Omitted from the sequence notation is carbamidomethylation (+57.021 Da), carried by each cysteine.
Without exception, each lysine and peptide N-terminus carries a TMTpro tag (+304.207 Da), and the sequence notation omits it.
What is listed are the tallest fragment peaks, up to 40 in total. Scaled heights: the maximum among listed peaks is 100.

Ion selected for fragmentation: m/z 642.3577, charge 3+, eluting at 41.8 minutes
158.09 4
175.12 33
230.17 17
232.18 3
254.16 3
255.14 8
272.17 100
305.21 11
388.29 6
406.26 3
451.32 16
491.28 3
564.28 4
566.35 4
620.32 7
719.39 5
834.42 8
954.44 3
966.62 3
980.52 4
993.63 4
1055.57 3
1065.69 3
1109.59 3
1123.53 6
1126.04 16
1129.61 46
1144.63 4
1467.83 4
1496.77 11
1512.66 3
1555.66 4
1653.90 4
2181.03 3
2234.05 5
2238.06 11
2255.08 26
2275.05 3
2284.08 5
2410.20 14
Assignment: KATGVSAEDADPR (prob. 0.90)
Theoretical neutral mass: 1924.0511 Da
Mass error: +0.1 ppm
Share of listed intensity explained: 41%
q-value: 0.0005
Protein: Oxidation resistance protein 1 (Oxr1, Q4KMM3)
Location: 303-315
Neutral mass: 1924.051 Da
Order not fixed by the main ion series: K1-G4, S6-D9, A10-D11
Assigned peaks: 175.12 is y_1; 272.17 is y_2; 966.62 is b_4; 1065.69 is b_5; 1467.83 is b_9; 1653.90 is b_11; 158.09 is y_1-NH3; 254.16 is y_2-H2O; 255.14 is y_2-NH3; 305.21 is tag ion

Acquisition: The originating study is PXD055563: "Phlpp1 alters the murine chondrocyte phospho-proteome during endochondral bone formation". The sample under study is from Mus musculus. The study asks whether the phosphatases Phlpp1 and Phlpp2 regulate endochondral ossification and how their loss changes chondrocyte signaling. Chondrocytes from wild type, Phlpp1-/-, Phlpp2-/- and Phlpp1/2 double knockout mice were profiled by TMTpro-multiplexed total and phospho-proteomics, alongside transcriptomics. Conditions of this sample: material: chondrocytes; extract: total protein (unenriched); fraction: 03. The digest was prepared with trypsin. MS instrument: Orbitrap Fusion Lumos.